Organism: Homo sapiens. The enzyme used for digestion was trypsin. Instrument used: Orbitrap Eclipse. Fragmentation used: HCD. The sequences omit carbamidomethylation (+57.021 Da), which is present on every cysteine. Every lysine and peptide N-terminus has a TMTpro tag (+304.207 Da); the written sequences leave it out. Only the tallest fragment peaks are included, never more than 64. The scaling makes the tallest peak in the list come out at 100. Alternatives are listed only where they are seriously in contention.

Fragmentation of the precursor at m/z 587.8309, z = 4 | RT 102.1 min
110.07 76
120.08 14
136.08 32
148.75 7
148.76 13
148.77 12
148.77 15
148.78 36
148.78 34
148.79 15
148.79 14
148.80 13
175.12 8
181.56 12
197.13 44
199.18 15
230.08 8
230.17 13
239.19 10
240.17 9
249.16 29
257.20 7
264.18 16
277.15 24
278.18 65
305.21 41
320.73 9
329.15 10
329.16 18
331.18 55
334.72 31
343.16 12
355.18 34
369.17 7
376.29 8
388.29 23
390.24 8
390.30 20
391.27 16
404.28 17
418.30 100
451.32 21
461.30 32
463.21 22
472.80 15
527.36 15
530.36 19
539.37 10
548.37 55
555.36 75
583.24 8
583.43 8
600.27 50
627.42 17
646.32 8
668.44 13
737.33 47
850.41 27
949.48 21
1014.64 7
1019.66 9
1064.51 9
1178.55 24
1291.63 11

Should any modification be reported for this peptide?
None to report.

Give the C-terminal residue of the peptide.
Residue: arginine (R).

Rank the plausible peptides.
{"LHLIYLINDVLHHCQR": 0.99}

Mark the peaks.
110.07 = H immonium; 136.08 = Y immonium; 175.12 = y1; 230.08 = ND internal; 249.16 = IY-CO internal; 277.15 = IY internal; 278.18 = b2++; 305.21 = whole tag; 329.15 = NDV internal; 334.72 = b3++; 343.16 = IND internal; 369.17 = y5++; 390.24 = LIY internal; 390.30 = a1; 391.27 = b4++; 418.30 = b1; 463.21 = y3; 472.80 = b5++; 527.36 = a2; 555.36 = b2; 583.24 = y4-NH3; 600.27 = y4; 646.32 = y10++; 668.44 = b3; 737.33 = y5; 850.41 = y6; 949.48 = y7; 1064.51 = y8; 1178.55 = y9; 1291.63 = y10

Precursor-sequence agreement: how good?
The computed m/z is 587.8300; the error is therefore +1.6 ppm.

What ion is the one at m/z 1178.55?
m/z 1178.55 = y9; the last 9 residues (NDVLHHCQR), charge 1+.

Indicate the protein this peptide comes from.
Calcium homeostasis endoplasmic reticulum protein (CHERP, Q8IWX8), residues 212 to 227.

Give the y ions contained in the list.
y1, y3, y4, y5, y6, y7, y8, y9 and y10.